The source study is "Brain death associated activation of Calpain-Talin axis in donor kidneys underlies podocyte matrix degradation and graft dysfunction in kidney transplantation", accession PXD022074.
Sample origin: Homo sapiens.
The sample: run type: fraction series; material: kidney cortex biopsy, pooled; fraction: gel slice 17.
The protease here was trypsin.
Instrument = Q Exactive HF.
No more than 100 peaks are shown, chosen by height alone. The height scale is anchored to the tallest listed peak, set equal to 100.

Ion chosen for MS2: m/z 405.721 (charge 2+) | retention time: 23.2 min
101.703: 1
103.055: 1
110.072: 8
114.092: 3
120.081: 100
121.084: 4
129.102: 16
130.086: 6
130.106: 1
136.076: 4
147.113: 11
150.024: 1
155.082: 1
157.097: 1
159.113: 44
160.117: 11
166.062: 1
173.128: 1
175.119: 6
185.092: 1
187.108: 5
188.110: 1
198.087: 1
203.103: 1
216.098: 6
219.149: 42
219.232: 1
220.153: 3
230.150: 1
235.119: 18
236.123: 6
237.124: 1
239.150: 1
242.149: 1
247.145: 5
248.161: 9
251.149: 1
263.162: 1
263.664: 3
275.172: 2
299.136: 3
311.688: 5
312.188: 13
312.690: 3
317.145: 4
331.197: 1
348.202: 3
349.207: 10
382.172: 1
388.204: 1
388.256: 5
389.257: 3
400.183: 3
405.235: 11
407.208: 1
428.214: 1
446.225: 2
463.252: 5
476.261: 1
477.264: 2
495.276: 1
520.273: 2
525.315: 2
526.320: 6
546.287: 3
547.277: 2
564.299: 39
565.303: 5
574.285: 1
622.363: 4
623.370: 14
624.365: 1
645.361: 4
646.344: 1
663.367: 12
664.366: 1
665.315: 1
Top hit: FVTNTTK (0.99)
PTMs: none
Formula: C36H59N9O12
Monoisotopic mass: 809.4283 Da
Backbone bonds with an ion: 6 of 6
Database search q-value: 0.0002
Taxon: Homo sapiens
Precursor neutral mass: 809.427 Da
Explained peaks:
120.081 imm F
219.149 a2
564.299 y5
129.102 y1-H2O
663.367 y6
147.113 y1
349.207 y3
248.161 y2
130.086 y1-NH3
216.098 internal TN
463.252 y4
565.303 y5 isotope
247.145 b2
121.084 imm F isotope
645.361 y6-H2O
317.145 internal TNT
546.287 y5-H2O
299.136 internal TNT-H2O
220.153 a2 isotope
446.225 y4-NH3
547.277 y5-NH3
185.092 internal TT-H2O
664.366 y6 isotope
230.150 y2-H2O
331.197 y3-H2O
130.106 y1-H2O isotope
646.344 y6-NH3
203.103 internal TT
198.087 internal TN-H2O